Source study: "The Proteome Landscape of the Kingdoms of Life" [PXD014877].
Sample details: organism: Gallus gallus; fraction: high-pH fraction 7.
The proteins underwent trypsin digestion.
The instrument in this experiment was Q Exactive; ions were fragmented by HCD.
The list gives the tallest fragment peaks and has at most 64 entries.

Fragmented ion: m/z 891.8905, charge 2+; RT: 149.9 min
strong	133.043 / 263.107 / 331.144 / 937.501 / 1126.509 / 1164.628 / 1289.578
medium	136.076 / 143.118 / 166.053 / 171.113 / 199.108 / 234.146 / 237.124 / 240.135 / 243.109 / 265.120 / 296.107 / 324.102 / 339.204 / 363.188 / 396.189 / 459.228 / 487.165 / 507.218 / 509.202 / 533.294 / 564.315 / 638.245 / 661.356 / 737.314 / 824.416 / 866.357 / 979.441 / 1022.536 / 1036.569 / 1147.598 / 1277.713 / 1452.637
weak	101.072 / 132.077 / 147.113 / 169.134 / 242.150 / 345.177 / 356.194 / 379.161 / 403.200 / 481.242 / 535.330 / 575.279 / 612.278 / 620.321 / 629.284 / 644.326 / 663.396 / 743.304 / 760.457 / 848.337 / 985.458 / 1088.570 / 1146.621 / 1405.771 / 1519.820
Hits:
- GIC[Carbamidomethyl]YYFIEVEC[Carbamidomethyl]SDK: 99%
Modifications: carbamidomethylation on C3 and carbamidomethylation on C11; Elemental formula: C79H115N17O26S2; Calculated mass: 1781.7641 Da; Cleavages seen: 10 of 13; Neutral mass: 1781.766 Da; Order not shown by the fragments: G1-I2, C11-D13
What each peak is: 147.113 y1, 509.202 y4, 638.245 y5, 737.314 y6, 866.357 y7, 979.441 y8, 1126.509 y9, 1289.578 y10, 1452.637 y11, 171.113 b2, 331.144 b3, 143.118 a2, 487.165 int(C[Carbamidomethyl]YY), 133.043 C(cam) immonium, 136.076 Y immonium
Likely interfering peptide: TYNQLQVLYQGIESK, 2+, precursor 892.47. Ions: 234.146 y2, 265.120 b2, 363.188 y3, 379.161 b3, 507.218 b4, 533.294 y5, 661.356 y6, 824.416 y7, 937.501 y8, 1036.569 y9, 1164.628 y10, 1277.713 y11, 1405.771 y12, 1519.820 y13